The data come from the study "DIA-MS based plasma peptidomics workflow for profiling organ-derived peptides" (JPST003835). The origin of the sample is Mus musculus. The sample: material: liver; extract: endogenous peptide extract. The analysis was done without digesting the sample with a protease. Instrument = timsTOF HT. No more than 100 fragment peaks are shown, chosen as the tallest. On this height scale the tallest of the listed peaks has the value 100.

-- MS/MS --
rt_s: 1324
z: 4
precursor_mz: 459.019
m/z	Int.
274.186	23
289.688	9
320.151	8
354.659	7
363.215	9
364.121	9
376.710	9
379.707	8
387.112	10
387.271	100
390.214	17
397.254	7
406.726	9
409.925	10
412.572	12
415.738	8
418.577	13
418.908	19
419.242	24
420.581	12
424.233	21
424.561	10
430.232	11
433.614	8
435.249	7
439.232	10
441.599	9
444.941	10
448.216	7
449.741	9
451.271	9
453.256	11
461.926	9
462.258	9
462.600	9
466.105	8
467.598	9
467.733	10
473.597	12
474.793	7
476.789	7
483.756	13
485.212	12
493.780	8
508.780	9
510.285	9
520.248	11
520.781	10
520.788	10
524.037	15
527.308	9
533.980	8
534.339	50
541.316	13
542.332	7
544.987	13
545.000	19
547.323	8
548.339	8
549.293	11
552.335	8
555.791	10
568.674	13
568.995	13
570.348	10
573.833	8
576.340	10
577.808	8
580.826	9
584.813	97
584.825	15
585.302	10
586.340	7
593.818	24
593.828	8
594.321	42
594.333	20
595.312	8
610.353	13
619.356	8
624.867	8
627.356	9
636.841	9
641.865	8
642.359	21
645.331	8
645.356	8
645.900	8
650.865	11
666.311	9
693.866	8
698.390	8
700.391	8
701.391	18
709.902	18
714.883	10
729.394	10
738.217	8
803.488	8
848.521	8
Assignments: 274.186 = y2+, 387.271 = y3+, 520.248 = b4+, 534.339 = y4+, 545.000 = y13+++, 552.335 = y9++, 568.674 = y14+++, 584.813 = b10-H2O++, 585.302 = b10-NH3++, 593.818 = b10++, 714.883 = b12-H2O++
Leading candidate: EAYRPIRKGDIFLVR [99%]
Chemical formula: C84H137N25O21 | Share of listed intensity explained: 28% | Bonds covered: 8 of 14 | From protein: Transitional endoplasmic reticulum ATPase (Vcp, Q01853) | Position in protein: 141-155 | Organism: Mus musculus | Measured neutral mass: 1832.047 Da | Order not fixed by the main ion series: Y3-R4, P5-I6, R7-D10, V14-R15